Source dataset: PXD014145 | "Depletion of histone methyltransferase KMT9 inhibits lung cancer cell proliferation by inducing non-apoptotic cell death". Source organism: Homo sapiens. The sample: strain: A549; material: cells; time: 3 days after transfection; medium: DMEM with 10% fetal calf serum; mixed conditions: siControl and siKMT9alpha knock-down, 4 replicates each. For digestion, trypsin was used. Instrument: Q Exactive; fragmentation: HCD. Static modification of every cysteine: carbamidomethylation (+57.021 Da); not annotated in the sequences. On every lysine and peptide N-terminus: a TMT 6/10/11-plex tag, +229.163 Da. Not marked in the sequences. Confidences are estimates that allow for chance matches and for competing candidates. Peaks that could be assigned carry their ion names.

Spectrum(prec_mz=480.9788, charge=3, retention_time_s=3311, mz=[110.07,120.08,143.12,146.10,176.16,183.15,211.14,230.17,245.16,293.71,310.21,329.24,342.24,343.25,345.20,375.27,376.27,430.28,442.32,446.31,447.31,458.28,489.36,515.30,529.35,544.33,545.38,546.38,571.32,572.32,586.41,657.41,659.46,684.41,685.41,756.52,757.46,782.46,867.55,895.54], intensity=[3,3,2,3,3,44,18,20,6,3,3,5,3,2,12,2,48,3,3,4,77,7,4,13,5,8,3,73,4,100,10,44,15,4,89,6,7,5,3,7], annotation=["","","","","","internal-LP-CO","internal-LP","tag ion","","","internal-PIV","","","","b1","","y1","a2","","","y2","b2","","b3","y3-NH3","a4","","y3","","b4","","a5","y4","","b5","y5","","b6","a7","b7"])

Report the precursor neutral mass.
Take the m/z, subtract 1.00728, multiply what remains by 3, and you get 1439.915 Da.

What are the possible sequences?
{"DLGGLPIVAK": "99%"}

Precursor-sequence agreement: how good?
The expected m/z is 480.9779, making the error +2.0 ppm.